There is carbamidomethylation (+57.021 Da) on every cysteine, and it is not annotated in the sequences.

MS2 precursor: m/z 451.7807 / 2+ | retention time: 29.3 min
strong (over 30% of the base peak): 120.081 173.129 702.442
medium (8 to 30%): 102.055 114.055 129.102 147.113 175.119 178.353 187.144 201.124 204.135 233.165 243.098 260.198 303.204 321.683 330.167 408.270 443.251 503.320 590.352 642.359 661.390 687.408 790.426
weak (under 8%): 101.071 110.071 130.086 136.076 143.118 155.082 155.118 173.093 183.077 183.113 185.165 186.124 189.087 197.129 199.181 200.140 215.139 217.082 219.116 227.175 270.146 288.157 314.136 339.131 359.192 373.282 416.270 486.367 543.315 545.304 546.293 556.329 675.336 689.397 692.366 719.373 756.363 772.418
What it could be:
- TVSEILIK | 0.99
Mods: none
Molecular formula: C41H75N9O13
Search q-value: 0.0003
Order taken from the database: T1-V2
Identified fragments: Imm-E at 102.055 | y1-H2O at 129.102 | y1-NH3 at 130.086 | y1 at 147.113 | a2 at 173.129 | b2-H2O at 183.113 | b2 at 201.124 | y2 at 260.198 | b3-H2O at 270.146 | b3 at 288.157 | internal-SEI at 330.167 | y3 at 373.282 | internal-SEIL at 443.251 | y4 at 486.367 | y6 at 702.442

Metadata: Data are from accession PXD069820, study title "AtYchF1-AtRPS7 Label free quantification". The biological material was derived from Arabidopsis thaliana. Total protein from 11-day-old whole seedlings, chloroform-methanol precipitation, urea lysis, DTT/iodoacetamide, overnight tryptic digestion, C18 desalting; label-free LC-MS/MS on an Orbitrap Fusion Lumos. Digestion protease: trypsin. Instrument and fragmentation method: Orbitrap Fusion Lumos, HCD.